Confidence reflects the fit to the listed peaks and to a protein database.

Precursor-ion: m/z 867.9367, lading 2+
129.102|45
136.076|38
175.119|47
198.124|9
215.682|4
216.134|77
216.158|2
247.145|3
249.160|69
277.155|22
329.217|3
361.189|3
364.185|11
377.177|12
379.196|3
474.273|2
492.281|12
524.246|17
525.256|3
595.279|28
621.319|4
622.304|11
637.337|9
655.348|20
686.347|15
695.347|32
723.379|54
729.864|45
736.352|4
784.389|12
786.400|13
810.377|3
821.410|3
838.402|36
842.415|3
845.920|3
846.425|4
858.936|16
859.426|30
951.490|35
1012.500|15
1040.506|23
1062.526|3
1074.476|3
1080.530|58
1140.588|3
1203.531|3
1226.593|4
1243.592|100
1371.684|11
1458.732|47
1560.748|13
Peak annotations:
y10: 1243.592
internal SK: 216.134
a2: 249.160
y9: 1080.530
y6: 723.379
y1: 175.119
y12: 1458.732
y12²⁺: 729.864
Imm-Y: 136.076
y7: 838.402
y8: 951.490
precursor-NH3²⁺: 859.426
y5: 595.279
b2: 277.155
b5: 655.348
y4: 524.246
precursor-H2O²⁺: 858.936
y11²⁺: 686.347
b8: 1012.500
b13: 1560.748
y13²⁺: 786.400
y3: 377.177
b4: 492.281
b6: 784.389
y11: 1371.684
b3: 364.185
y10²⁺: 622.304
b5-H2O: 637.337
internal SK-H2O: 198.124
y9-H2O: 1062.526
internal SKY-H2O: 361.189
internal ISK: 329.217
b9: 1140.588
internal SKY: 379.196
b4-H2O: 474.273
ID: YISKYELDKAFSDR (confidence 99%)
Calculated monoisotopic mass: 1733.8625 Da
Source protein: Complement C3 (C3, P01024)
Organism: Homo sapiens
Measured neutral mass: 1733.859 Da

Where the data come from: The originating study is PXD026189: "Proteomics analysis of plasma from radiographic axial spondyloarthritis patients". The specimen is from Homo sapiens. Recorded for this sample: material: depleted plasma; treatment: adalimumab; clinical group: axial spondyloarthritis, non-responder. Protease for the digest: trypsin. Measured on Q Exactive HF.